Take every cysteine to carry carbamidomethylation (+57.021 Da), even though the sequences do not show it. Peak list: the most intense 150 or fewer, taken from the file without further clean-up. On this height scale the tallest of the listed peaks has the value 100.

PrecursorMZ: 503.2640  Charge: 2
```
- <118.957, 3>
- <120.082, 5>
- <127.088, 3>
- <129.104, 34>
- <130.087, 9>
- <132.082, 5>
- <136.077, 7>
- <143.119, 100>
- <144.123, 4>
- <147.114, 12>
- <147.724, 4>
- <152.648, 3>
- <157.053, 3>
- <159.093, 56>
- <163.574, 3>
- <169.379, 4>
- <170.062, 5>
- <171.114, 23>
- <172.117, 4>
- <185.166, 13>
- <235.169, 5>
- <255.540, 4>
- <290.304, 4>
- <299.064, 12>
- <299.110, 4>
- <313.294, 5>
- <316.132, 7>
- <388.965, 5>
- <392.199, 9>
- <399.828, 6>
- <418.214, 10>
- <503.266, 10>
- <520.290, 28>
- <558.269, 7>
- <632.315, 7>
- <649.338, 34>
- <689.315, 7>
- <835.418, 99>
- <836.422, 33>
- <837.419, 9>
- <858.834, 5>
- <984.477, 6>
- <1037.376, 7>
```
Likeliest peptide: AVWEKNMK
Confidence: firm
PTMs: none | Formula: C45H72N12O12S | Monoisotopic mass: 1004.5113 Da | Intensity explained: 79% | Observed mass: 1004.513 Da | Order taken from the database: A1-V2, N6-M7
Ion assignments: 129.104 (y1-H2O) | 130.087 (y1-NH3) | 143.119 (a2) | 144.123 (a2 isotope) | 147.114 (y1) | 159.093 (immonium W) | 171.114 (b2) | 172.117 (b2 isotope) | 316.132 (internal-WE) | 392.199 (y3) | 418.214 (y6²⁺) | 503.266 (prec²⁺) | 520.290 (y4) | 558.269 (internal-WEKN) | 632.315 (y5-NH3) | 649.338 (y5) | 835.418 (y6) | 836.422 (y6 isotope) | 837.419 (y6 2nd isotope)

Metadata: The sample originates from Homo sapiens. Proteolytic enzyme: trypsin. The technique used to fragment the peptides was HCD.